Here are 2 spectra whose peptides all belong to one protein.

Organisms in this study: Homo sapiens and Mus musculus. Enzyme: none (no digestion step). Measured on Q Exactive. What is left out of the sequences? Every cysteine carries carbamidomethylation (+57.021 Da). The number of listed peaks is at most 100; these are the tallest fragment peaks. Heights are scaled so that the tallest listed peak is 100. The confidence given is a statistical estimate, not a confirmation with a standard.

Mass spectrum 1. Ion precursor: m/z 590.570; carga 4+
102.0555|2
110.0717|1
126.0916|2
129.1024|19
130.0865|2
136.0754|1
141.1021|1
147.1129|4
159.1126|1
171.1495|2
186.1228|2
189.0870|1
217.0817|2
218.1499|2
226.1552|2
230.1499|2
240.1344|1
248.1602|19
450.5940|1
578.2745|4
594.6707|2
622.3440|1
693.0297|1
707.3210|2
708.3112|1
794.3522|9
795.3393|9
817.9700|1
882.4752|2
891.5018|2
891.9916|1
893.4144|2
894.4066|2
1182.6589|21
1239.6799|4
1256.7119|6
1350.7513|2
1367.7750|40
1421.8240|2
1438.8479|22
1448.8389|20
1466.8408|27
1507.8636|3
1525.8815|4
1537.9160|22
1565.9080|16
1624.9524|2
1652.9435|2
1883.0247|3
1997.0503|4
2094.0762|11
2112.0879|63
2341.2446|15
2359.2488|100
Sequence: (pyro)-QKTTTRRIVDGKVVSETNDTK 0.99
Peak annotations: 147.1129 (y1+) | 248.1602 (y2+) | 578.2745 (y5+) | 707.3210 (y6+) | 794.3522 (y7+) | 893.4144 (y8+) | 240.1344 (b2+) | 1182.6589 (b10+) | 1239.6799 (b11+) | 1367.7750 (b12+) | 1466.8408 (b13+) | 1565.9080 (b14+) | 1652.9435 (b15+) | 891.5018 (b16++) | 594.6707 (b16+++) | 1883.0247 (b17+) | 2112.0879 (b19+) | 129.1024 (y1-H2O+) | 130.0865 (y1-NH3+) | 230.1499 (y2-H2O+) | 1350.7513 (b12-NH3+) | 1448.8389 (b13-H2O+) | 817.9700 (b15-H2O++) | 2094.0762 (b19-H2O+) | 1438.8479 (a13+) | 1537.9160 (a14+) | 1624.9524 (a15+) | 2359.2488 (parent+) | 186.1228 (internal GK) | 189.0870 (internal SE-CO) | 217.0817 (internal SE) | 102.0555 (immonium E)

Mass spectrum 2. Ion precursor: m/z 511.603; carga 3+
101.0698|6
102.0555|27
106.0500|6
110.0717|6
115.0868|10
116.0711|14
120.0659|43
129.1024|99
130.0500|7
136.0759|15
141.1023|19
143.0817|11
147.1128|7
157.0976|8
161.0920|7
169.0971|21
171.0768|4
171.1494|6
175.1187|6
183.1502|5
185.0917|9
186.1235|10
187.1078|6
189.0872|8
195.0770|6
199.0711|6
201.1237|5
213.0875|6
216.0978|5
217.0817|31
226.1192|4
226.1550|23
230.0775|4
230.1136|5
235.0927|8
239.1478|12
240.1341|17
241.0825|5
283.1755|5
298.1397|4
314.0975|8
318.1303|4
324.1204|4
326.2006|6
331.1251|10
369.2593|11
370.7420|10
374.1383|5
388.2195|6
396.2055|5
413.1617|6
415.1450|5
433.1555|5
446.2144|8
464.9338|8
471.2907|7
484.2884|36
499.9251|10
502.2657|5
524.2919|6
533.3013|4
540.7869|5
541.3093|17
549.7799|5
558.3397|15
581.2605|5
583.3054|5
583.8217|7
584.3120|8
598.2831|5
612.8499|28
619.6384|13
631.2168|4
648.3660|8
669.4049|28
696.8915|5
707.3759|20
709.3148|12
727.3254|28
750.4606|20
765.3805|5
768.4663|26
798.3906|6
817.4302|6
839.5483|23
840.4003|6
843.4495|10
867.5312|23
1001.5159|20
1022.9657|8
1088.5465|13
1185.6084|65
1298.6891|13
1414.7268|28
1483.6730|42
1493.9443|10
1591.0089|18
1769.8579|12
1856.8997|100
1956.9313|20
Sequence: RIVDGKVVSETNDT 0.99
Peak annotations: 120.0659 (y1+) | 235.0927 (y2+) | 369.2593 (b3+) | 484.2884 (b4+) | 541.3093 (b5+) | 669.4049 (b6+) | 768.4663 (b7+) | 867.5312 (b8+) | 1298.6891 (b12+) | 707.3759 (b13++) | 102.0555 (y1-H2O+) | 217.0817 (y2-H2O+) | 331.1251 (y3-H2O+) | 433.1555 (y4-NH3+) | 524.2919 (b5-NH3+) | 326.2006 (b6-H2O++) | 750.4606 (b7-H2O+) | 533.3013 (b10-H2O++) | 583.8217 (b11-H2O++) | 584.3120 (b11-NH3++) | 839.5483 (a8+) | 318.1303 (internal SET)

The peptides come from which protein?
Keratin, type I cytoskeletal 18 (KRT18, P05783, Homo sapiens).

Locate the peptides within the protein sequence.
QKTTTRRIVDGKVVSETNDTK (406-426), RIVDGKVVSETNDT (412-425).

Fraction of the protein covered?
Residue count: 21 covered of 430 total (5%).